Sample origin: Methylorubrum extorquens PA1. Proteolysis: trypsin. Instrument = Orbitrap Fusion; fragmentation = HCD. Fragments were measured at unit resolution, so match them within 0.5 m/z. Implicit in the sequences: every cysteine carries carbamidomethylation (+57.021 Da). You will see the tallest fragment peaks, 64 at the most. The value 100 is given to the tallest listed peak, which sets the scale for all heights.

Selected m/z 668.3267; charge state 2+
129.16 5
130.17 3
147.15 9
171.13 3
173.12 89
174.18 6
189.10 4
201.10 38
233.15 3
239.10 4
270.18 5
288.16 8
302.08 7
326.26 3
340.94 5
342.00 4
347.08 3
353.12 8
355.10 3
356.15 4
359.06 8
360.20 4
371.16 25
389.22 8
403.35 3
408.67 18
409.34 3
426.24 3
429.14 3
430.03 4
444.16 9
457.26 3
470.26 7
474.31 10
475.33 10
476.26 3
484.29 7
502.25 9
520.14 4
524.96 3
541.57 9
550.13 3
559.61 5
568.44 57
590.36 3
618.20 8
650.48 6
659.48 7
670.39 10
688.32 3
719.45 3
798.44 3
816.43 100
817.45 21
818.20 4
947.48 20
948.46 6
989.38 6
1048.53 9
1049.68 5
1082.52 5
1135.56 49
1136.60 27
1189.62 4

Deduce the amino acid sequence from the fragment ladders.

With a charge of 2+, the precursor at m/z 668.3267 amounts to 1334.639 Da as a neutral molecule.

y ions in order from the C-terminus, measured from water plus a proton (19.018):
y1 147.15: +128.13 = K/Q
y3 347.08: +199.93 = a gap (could be A + E, or L/I + S, or T + V, in either order)
y4 475.33: +128.25 = K/Q
y5 590.36: +115.03 = D
y6 719.45: +129.09 = E
y7 816.43: +96.98 = P
y8 947.48: +131.05 = M
y9 1048.53: +101.05 = T
y10 1135.56: +87.03 = S
Delta (MH+ - last y): 200.09 = a gap (could be A + E, or L/I + S, or T + V, in either order)

From a start of one proton (1.007), the b ions read from the N-terminal end:
b2 201.10: +200.09 = a gap (could be A + E, or L/I + S, or T + V, in either order)
b3 288.16: +87.06 = S
b4 389.22: +101.06 = T
b5 520.14: +130.92 = M
b? 989.38: +469.24 = a stretch of undetermined residues
b? 1189.62: +200.24 = a gap (could be A + E, or L/I + S, or T + V, in either order)
Interval from the last b ion to the full peptide (MH+ less H2O): 128.02 = K/Q

These singly charged ions give only part of the sequence: [gap 200.09]STMPED(K/Q)[gap 200.24](K/Q).

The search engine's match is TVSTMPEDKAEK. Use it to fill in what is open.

TV accounts for the 200.09 gap (calc. 200.116).
AE accounts for the 200.24 gap (calc. 200.080).
Peptide mass: 1334.639 Da (calculated).

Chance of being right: 0.99
Peak assignments:
  816.43 y7
  173.12 a2
  568.44 y10 2+
  1135.56 y10
  201.10 b2
  1136.60 y10 iso1
  371.16 b4-H2O
  817.45 y7 iso1
  947.48 y8
  408.67 y7 2+
  474.31 y8 2+
  475.33 y4
  1048.53 y9
  147.15 y1
  502.25 b5-H2O
  288.16 b3
  618.20 y11 2+
  389.22 b4
  659.48 parent-H2O 2+
  948.46 y8 iso1
  989.38 b9
  270.18 b3-H2O
  129.16 y1-H2O
  1049.68 y9 iso1
  1189.62 b11
  520.14 b5
  719.45 y6
  347.08 y3
  524.96 y9 2+
  457.26 y4-H2O
  798.44 y7-H2O
  590.36 y5
  476.26 y4 iso1